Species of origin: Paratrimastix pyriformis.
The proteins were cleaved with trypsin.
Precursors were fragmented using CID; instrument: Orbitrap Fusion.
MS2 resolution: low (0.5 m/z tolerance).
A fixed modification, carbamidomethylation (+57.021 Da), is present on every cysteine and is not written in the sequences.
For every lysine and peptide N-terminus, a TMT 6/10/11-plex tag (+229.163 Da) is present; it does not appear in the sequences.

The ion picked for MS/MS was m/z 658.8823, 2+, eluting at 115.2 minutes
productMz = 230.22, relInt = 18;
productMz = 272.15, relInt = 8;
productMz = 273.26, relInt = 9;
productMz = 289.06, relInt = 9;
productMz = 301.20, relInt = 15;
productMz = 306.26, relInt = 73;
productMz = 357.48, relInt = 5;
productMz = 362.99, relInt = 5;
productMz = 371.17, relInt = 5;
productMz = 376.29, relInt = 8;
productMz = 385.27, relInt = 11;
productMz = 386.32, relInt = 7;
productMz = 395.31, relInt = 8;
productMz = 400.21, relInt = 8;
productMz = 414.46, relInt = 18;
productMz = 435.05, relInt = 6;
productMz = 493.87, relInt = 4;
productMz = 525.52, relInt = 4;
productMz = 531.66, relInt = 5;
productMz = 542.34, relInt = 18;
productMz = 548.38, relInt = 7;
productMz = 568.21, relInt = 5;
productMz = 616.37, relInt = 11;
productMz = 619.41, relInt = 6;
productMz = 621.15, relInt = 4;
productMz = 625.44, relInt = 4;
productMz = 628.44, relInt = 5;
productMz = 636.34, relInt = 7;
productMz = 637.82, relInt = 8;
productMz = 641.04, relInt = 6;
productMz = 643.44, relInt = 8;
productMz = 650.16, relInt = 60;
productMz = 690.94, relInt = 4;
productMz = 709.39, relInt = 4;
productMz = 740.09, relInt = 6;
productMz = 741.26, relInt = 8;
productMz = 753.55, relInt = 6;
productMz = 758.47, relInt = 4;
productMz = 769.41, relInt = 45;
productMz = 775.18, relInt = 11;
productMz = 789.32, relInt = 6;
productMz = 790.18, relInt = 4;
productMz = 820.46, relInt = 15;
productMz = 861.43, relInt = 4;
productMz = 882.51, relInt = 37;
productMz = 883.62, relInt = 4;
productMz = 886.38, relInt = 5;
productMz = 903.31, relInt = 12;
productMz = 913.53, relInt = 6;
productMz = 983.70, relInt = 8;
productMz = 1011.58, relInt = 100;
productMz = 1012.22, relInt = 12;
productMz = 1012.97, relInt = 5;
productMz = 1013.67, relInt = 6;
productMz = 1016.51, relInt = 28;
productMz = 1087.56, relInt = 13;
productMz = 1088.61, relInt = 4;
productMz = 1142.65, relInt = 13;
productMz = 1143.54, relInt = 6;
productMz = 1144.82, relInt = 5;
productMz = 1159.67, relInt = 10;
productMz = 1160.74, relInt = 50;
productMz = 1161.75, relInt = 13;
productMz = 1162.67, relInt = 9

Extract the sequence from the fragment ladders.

The precursor, m/z 658.8823 with charge state 2+, has neutral mass 1315.750 Da.

y series, read from the C-terminus, beginning at water plus a proton (19.018):
y2 306.26: +287.24 = maybe M + R, or T + W; order not shown
y3 435.05: +128.79 = E
y4 548.38: +113.33 = L/I
y? 903.31: +354.93 = a gap of unknown composition
y? 1016.51: +113.20 = L/I
From the last y ion up to MH+: 300.25 = A with the terminal +229.16

b-ion series, N-terminus onward, starting at 1.007 (a proton):
b1 301.20: +300.19 = A with the terminal +229.16
b2 414.46: +113.26 = L/I
b3 542.34: +127.88 = Q
b5 769.41: +227.07 = maybe A + R, or L/I + N, or Q + V; order not shown
b6 882.51: +113.10 = L/I
b7 1011.58: +129.07 = E
b8 1142.65: +131.07 = M
From: last b ion; to: whole peptide (MH+ - H2O); difference: 156.10 = R

What the steps support is ALQ[227.07 Da]LEMR; they leave the rest open. L stands for leucine or isoleucine, which have the same mass.

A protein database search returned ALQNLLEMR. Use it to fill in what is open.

- NL: calculated 227.127, observed 227.07
The whole peptide comes to 1315.748 Da, against 1315.750 measured.

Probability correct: 0.99
Peak identities: 273.26: a1+, 289.06: y2-NH3+, 301.20: b1+, 306.26: y2+, 414.46: b2+, 435.05: y3+, 542.34: b3+, 548.38: y4+, 628.44: a4+, 650.16: precursor-H2O++, 769.41: b5+, 882.51: b6+, 883.62: b6+ isotope, 886.38: y7-NH3+, 903.31: y7+, 1011.58: b7+, 1016.51: y8+, 1142.65: b8+, 1143.54: b8+ isotope